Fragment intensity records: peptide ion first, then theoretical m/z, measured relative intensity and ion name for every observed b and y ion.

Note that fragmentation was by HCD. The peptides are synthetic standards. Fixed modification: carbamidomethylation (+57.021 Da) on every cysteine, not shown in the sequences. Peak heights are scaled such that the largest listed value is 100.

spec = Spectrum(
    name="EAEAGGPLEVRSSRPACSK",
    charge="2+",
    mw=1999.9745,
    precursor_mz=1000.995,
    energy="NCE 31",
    productMz=[201.087, 234.145, 330.130, 394.175, 562.265, 574.304, 720.365, 743.893, 772.404, 800.915, 805.398, 836.433, 854.389, 884.426, 892.431, 900.955, 927.942, 1109.559, 1147.600, 1439.724],
    ab=[14, 9, 15, 9, 42, 36, 27, 9, 35, 7, 9, 100, 7, 8, 29, 11, 66, 10, 15, 7],
    annotation=["b2", "y2", "b3", "y3", "y5", "y10++", "b14++", "y13++", "y14++", "y15++", "y7", "y16++", "b9", "b17++", "y8", "y17++", "b18++", "b11", "y10", "b14"]
)

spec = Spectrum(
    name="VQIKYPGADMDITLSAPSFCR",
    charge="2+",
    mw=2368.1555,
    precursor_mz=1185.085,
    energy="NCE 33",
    productMz=[175.119, 228.134, 341.218, 469.313, 632.377, 666.303, 737.340, 824.372, 869.400, 937.456, 950.932, 1014.979, 1038.504, 1071.522, 1151.588, 1397.655, 1640.741, 1737.793],
    ab=[5, 100, 39, 11, 66, 24, 11, 17, 13, 11, 5, 5, 16, 4, 24, 12, 5, 37],
    annotation=["y1", "b2", "b3", "b4", "b5", "y5", "y6", "y7", "y16++", "y8", "y17++", "y18++", "y9", "y19++", "y10", "y12", "y15", "y16"]
)

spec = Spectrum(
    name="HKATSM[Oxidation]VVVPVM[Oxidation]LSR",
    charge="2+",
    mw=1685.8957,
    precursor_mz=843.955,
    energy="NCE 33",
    productMz=[175.119, 262.151, 266.161, 337.198, 375.235, 438.246, 525.278, 672.313, 718.392, 771.382, 775.426, 817.460, 870.450, 916.528, 969.519, 1015.597, 1162.632, 1350.712, 1421.749],
    ab=[21, 5, 100, 33, 4, 10, 6, 4, 38, 8, 14, 17, 8, 20, 16, 17, 3, 7, 22],
    annotation=["y1", "y2", "b2", "b3", "y3", "b4", "b5", "b6", "y6", "b7", "y14++", "y7", "b8", "y8", "b9", "y9", "y10", "y12", "y13"]
)

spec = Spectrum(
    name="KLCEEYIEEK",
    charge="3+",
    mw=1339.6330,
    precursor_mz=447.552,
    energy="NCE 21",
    productMz=[147.113, 242.186, 259.645, 276.155, 330.655, 341.176, 402.217, 405.198, 412.186, 518.282, 531.260, 550.234, 660.302, 681.345, 810.388, 823.365, 936.450],
    ab=[13, 7, 20, 20, 7, 22, 15, 62, 2, 100, 37, 1, 93, 62, 7, 52, 2],
    annotation=["y1", "b2", "y4++", "y2", "b5++", "y5++", "b3", "y3", "b6++", "y4", "b4", "y8++", "b5", "y5", "y6", "b6", "b7"]
)

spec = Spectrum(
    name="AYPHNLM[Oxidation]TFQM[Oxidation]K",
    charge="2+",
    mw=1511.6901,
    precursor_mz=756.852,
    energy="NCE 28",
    productMz=[147.113, 294.148, 422.207, 469.219, 569.275, 583.262, 591.276, 639.802, 670.323, 683.800, 696.346, 721.334, 817.358, 843.382, 930.442, 1044.485, 1181.544, 1219.556, 1278.597],
    ab=[7, 9, 3, 5, 39, 5, 14, 100, 6, 2, 2, 2, 2, 2, 3, 13, 4, 2, 5],
    annotation=["y1", "y2", "y3", "b4", "y4", "b5", "y9++", "y10++", "y5", "b11++", "b6", "y11++", "y6", "b7", "y7", "y8", "y9", "b10", "y10"]
)

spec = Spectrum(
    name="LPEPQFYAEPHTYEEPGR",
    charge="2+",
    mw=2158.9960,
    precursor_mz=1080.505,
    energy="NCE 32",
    productMz=[175.119, 211.144, 232.140, 329.193, 340.187, 437.239, 458.236, 543.254, 565.298, 587.278, 712.366, 724.826, 750.342, 798.360, 851.389, 862.389, 875.430, 910.916, 946.467, 975.437, 988.448, 1023.963, 1075.510, 1085.501, 1214.544, 1285.581, 1309.621, 1410.669, 1448.644, 1595.713, 1702.775, 1723.771, 1820.824, 1831.817, 1949.866],
    ab=[3, 15, 1, 39, 13, 1, 14, 4, 4, 8, 4, 2, 11, 6, 13, 2, 3, 51, 2, 3, 6, 9, 7, 100, 16, 22, 1, 2, 21, 13, 1, 2, 11, 2, 4],
    annotation=["y1", "b2", "y2", "y3", "b3", "b4", "y4", "y9++", "b5", "y5", "b6", "y12++", "y6", "y13++", "y7", "y14++", "b7", "y15++", "b8", "y16++", "y8", "y17++", "b9", "y9", "y10", "y11", "b11", "b12", "y12", "y13", "b14", "y14", "y15", "b15", "y16"]
)

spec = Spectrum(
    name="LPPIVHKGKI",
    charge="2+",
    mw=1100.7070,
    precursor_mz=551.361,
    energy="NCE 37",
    productMz=[211.144, 308.197, 445.313, 446.292, 494.819, 582.372, 681.441, 794.525, 891.577],
    ab=[44, 10, 15, 46, 64, 30, 32, 14, 100],
    annotation=["b2", "b3", "y4", "y8++", "y9++", "y5", "y6", "y7", "y8"]
)

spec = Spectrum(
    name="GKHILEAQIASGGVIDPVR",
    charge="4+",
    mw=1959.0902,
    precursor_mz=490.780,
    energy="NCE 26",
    productMz=[175.119, 186.124, 243.637, 274.187, 300.179, 354.542, 371.240, 436.267, 439.248, 485.769, 486.267, 495.790, 531.309, 549.351, 574.825, 599.351, 603.336, 631.846, 681.380, 749.430, 812.462, 877.489, 899.495, 990.573, 1061.610, 1262.685],
    ab=[9, 13, 5, 3, 11, 1, 100, 2, 9, 1, 70, 9, 9, 1, 5, 40, 7, 67, 36, 3, 1, 7, 4, 4, 1, 6],
    annotation=["y1", "b2", "y4++", "y2", "y5++", "b10+++", "y3", "b4", "b8++", "y10++", "y4", "b9++", "b10++", "b5", "b11++", "y5", "b12++", "b13++", "b14++", "b7", "y8", "b8", "y9", "b9", "b10", "b13"]
)

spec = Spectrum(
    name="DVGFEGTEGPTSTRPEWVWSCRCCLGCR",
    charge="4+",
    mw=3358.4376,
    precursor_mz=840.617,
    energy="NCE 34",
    productMz=[175.119, 215.103, 272.124, 392.171, 419.193, 505.255, 548.235, 728.322, 757.318, 757.333, 823.366, 825.316, 842.373, 850.357, 885.388, 919.070, 938.077, 963.405, 981.091, 981.418, 1030.114, 1049.121, 1177.501],
    ab=[18, 51, 53, 3, 6, 2, 4, 4, 5, 5, 21, 5, 80, 11, 33, 20, 91, 19, 62, 100, 11, 49, 3],
    annotation=["y1", "b2", "b3", "y3", "b4", "y4", "b5", "y16+++", "y11++", "y17+++", "y19+++", "y6", "y20+++", "y12++", "y21+++", "y22+++", "y23+++", "y14++", "y24+++", "y7", "y25+++", "y26+++", "b12"]
)

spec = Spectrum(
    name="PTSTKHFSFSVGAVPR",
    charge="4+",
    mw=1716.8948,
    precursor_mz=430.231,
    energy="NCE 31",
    productMz=[136.589, 175.119, 186.124, 199.108, 250.153, 272.172, 286.140, 371.240, 387.187, 442.277, 443.725, 499.299, 515.282, 517.259, 560.775, 598.367, 602.317, 610.309, 638.820, 652.341, 674.338, 886.442],
    ab=[3, 15, 4, 11, 2, 71, 2, 27, 2, 19, 5, 100, 2, 7, 23, 5, 1, 2, 8, 1, 3, 2],
    annotation=["y2++", "y1", "y3++", "b2", "y5++", "y2", "b3", "y3", "b4", "y4", "b8++", "y5", "b5", "b9++", "b10++", "y6", "y11++", "b11++", "b12++", "b6", "b13++", "b8"]
)

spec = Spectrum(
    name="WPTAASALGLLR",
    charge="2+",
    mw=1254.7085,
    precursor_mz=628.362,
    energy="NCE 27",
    productMz=[284.139, 385.187, 456.224, 458.309, 535.322, 571.393, 642.430, 729.462, 800.499, 871.536, 972.584, 1069.636],
    ab=[22, 13, 11, 19, 100, 19, 10, 44, 48, 52, 70, 52],
    annotation=["b2", "b3", "b4", "y4", "y11++", "y5", "y6", "y7", "y8", "y9", "y10", "y11"]
)